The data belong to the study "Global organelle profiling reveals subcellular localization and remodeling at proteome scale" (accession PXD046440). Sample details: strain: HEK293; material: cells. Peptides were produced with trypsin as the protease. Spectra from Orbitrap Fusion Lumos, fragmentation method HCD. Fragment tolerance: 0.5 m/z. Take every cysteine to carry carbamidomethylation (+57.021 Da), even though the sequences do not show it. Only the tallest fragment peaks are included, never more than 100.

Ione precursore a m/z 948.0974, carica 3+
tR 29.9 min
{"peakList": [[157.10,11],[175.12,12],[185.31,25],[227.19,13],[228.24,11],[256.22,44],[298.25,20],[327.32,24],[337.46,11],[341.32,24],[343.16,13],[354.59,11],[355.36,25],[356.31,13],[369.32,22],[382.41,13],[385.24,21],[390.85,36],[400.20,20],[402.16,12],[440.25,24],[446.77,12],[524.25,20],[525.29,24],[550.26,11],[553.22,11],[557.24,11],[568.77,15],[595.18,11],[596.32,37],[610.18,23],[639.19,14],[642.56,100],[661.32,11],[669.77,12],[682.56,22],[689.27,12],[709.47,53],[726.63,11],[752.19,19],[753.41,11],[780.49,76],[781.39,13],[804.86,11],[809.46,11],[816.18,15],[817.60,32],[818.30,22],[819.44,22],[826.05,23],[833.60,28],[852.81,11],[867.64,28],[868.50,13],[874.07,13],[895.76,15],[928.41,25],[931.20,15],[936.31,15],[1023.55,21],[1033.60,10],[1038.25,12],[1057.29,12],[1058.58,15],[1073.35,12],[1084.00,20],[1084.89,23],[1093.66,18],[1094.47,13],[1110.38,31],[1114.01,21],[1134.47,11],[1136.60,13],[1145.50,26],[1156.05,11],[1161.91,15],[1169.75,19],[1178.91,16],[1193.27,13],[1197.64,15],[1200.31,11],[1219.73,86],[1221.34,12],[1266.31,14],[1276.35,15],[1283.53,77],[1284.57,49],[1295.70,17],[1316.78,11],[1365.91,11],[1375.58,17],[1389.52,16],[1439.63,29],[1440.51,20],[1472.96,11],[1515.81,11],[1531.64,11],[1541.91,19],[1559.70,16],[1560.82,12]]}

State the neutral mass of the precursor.
Result 2841.270 Da; calc: (m/z − 1.00728) × 3.

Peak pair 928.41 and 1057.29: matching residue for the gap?
Gap of 128.88 observed, consistent with residue mass 129.04 for glutamate (E).

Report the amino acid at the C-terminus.
K, that is, lysine.

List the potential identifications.
RLAALALASSENSSSTPEECEEM(+15.99)SEK (prob. 0.99)

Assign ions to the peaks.
341.32 (b3) | 355.36 (b7^2+) | 390.85 (b8^2+) | 525.29 (b5) | 596.32 (b6) | 639.19 (y5) | 642.56 (y10^2+ or b13^2+) | 709.47 (b7) | 780.49 (b8 or b16^2+) | 867.64 (b9) | 868.50 (b9 iso1) | 928.41 (y7) | 1038.25 (b20^2+) | 1057.29 (y8) | 1093.66 (b21-H2O^2+) | 1197.64 (b12) | 1283.53 (y10) | 1284.57 (y10 iso1) | 1559.70 (b16) | 1560.82 (b16 iso1)